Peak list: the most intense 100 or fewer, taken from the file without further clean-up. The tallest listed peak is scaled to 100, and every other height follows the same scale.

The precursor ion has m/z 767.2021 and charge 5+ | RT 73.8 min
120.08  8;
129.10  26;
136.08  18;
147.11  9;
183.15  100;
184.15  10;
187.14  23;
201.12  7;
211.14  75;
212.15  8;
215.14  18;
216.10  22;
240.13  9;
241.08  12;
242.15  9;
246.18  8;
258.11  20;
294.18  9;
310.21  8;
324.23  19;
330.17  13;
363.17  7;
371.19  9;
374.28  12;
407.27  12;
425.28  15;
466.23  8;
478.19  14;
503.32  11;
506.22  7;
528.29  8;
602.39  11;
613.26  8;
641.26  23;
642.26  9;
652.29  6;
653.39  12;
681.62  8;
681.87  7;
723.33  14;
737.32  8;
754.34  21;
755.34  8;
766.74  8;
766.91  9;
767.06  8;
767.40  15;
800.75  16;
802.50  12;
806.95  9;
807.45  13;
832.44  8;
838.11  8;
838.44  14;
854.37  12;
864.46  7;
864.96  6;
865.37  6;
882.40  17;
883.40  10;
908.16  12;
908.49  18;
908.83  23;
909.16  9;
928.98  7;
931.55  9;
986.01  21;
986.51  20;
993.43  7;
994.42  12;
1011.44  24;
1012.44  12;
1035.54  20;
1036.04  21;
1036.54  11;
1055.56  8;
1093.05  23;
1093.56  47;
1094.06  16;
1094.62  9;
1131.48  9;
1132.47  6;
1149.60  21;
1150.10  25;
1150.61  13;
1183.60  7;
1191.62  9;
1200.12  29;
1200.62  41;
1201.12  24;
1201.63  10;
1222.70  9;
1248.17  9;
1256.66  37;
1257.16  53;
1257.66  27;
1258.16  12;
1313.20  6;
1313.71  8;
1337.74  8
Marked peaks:
147.11	y1
246.18	y2
374.28	y3
503.32	y4
602.39	y5
802.50	y7
931.55	y8
1222.70	y10
806.95	y13(2+)
864.46	y14(2+)
928.98	y15(2+)
986.01	y16(2+)
1035.54	y17(2+)
1093.05	y18(2+)
1149.60	y19(2+)
1200.12	y20(2+)
1256.66	y21(2+)
838.11	y21(3+)
1313.20	y22(2+)
908.16	y23(3+)
216.10	b2
363.17	b3
478.19	b4
641.26	b5
754.34	b6
882.40	b7
1011.44	b8
129.10	y1-H2O
1191.62	y20-NH3(2+)
737.32	b6-NH3
865.37	b7-NH3
993.43	b8-H2O
994.42	b8-NH3
613.26	a5
183.15	int. PI-CO
187.14	int. LT-CO
201.12	int. SL
211.14	int. PI
215.14	int. LT
242.15	int. LQ
258.11	int. QE
310.21	int. VPI
324.23	int. PIL
330.17	int. TLD
371.19	int. LQE
425.28	int. PILT
506.22	int. DFKD
653.39	int. PILTLD
120.08	imm(F)
136.08	imm(Y)
184.15	int. PI-CO M+1
212.15	int. PI M+1
642.26	b5 M+1
755.34	b6 M+1
807.45	y13(2+) M+1
838.44	y21(3+) M+1
864.96	y14(2+) M+1
883.40	b7 M+1
908.49	y23(3+) M+1
908.83	y23(3+) M+2
909.16	y23(3+) M+3
986.51	y16(2+) M+1
1012.44	b8 M+1
1036.04	y17(2+) M+1
1036.54	y17(2+) M+2
1093.56	y18(2+) M+1
1094.06	y18(2+) M+2
1150.10	y19(2+) M+1
1150.61	y19(2+) M+2
1200.62	y20(2+) M+1
1201.12	y20(2+) M+2
1201.63	y20(2+) M+3
1257.16	y21(2+) M+1
1257.66	y21(2+) M+2
1258.16	y21(2+) M+3
1313.71	y22(2+) M+1
Assignment: TNFDYLQEVPILTLDVNEDFKDKYESLVEKVK [confident, 99%]
Molecular formula: C175H271N39O57
Theoretical neutral mass: 3830.9506 Da
Cleavages seen: 26 of 31
Protein: Deoxycytidine kinase (DCK, P27707)
Residues: 223-254
Taxon: Homo sapiens
Precursor neutral mass: 3830.974 Da

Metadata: The sample originates from Homo sapiens. Recorded for this sample: clinical group: histologically normal; time: fetal; material: testis; extract: basic reversed-phase peptide fractionation; method: basic reversed-phase fractionation, LTQ Orbitrap Elite; fraction: 22. The protease used was trypsin. Fragmentation | HCD.